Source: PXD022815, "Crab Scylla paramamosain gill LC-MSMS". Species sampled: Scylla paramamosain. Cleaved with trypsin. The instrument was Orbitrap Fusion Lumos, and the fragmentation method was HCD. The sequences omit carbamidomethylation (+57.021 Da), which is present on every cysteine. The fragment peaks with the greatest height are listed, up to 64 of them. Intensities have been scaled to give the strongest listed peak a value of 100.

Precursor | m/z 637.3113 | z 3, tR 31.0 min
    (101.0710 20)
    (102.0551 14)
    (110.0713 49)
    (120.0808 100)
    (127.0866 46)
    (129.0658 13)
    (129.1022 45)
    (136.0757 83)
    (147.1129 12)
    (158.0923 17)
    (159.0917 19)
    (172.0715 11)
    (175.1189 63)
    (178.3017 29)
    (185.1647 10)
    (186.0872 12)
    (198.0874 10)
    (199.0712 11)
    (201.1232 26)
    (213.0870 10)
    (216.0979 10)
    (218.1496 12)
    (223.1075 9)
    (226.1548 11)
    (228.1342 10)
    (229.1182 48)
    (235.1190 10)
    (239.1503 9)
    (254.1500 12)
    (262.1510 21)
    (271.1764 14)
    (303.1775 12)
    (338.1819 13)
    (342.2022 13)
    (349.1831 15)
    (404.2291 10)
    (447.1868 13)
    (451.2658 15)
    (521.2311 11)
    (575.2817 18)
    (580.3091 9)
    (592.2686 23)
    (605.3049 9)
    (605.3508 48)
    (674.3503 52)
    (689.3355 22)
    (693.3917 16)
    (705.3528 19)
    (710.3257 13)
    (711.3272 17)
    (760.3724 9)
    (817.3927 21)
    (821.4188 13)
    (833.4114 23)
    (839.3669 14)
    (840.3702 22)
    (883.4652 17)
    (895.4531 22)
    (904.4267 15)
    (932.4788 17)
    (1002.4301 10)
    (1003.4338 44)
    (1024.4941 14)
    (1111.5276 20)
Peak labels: 147.11: y1; 218.15: y2; 404.23: y3; 689.34: y6; 760.37: y7; 817.39: y8; 904.43: y9; 226.15: b2; 575.28: b5; 674.35: b6; 821.42: b7; 129.10: y1-18; 201.12: y2-17; 186.09: GAG internal; 198.09: SGA-18 internal; 216.10: SGA internal; 447.19: PDSF internal; 101.07: Q immonium; 120.08: F immonium; 159.09: W immonium
Candidates, best first: {"KPDSFVFGQSGAGNNWAK": 0.99}
Modified residues: none; Molecular formula: C86H124N24O26; Monoisotopic mass: 1908.9119 Da; Mass error: +0.1 ppm; Backbone bonds with an ion: 11 of 17; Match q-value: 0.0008; Observed mass: 1908.912 Da; Specificity: one end was not made by the enzyme; Order not fixed by the main ion series: K1-P2, D3-F5, G8-Q9, G13-N15